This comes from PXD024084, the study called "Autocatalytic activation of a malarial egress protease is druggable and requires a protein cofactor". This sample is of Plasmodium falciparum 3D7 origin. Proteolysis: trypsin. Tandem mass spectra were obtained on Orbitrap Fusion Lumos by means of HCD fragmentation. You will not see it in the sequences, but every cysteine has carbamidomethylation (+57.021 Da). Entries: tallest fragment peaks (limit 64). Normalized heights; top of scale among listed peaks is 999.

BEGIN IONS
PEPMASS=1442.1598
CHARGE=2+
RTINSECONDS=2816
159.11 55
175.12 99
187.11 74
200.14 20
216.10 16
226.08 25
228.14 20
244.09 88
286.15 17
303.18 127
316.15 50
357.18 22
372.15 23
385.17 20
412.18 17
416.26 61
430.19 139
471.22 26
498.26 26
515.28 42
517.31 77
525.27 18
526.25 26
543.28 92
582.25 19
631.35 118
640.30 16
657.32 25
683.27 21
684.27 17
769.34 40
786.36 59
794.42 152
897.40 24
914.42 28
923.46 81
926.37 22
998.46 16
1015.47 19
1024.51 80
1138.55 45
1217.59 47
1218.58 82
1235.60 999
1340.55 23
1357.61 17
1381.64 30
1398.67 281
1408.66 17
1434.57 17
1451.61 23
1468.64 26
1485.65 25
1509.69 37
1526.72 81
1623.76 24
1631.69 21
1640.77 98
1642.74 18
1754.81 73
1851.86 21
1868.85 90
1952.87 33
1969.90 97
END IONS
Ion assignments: {"175.12": "y1+", "303.18": "y2+", "416.26": "y3+", "517.31": "y4+", "631.35": "y5+", "794.42": "y6+", "923.46": "y7+", "1024.51": "y8+", "1138.55": "y9+", "1235.60": "y10+", "1398.67": "y11+", "1526.72": "y12+", "1640.77": "y13+", "1754.81": "y14+", "1868.85": "y15+", "1969.90": "y16+", "187.11": "b2+", "316.15": "b3+", "430.19": "b4+", "543.28": "b5+", "657.32": "b6+", "786.36": "b7+", "914.42": "b8+", "1015.47": "b9+", "1357.61": "b12+", "1485.65": "b13+", "286.15": "y2-NH3+", "1217.59": "y10-H2O+", "1218.58": "y10-NH3+", "1381.64": "y11-NH3+", "1509.69": "y12-NH3+", "1952.87": "y16-NH3+", "412.18": "b4-H2O+", "525.27": "b5-H2O+", "526.25": "b5-NH3+", "640.30": "b6-NH3+", "769.34": "b7-NH3+", "897.40": "b8-NH3+", "1468.64": "b13-NH3+", "1631.69": "b14-NH3+", "159.11": "a2+", "515.28": "a5+", "200.14": "internal NI-CO", "216.10": "internal TN", "226.08": "internal EN-H2O", "228.14": "internal NI", "244.09": "internal EN", "357.18": "internal ENI", "372.15": "internal NEQ"}
Top hit: SVENINEQTNNNQYPNTEYNTIQR, high
PTMs: none
Elemental formula: C119H183N37O47
Calculated mass: 2882.3067 Da
Explained intensity: 93%
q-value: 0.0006
Specificity: one end was not made by the enzyme
Order taken from the database: S1-V2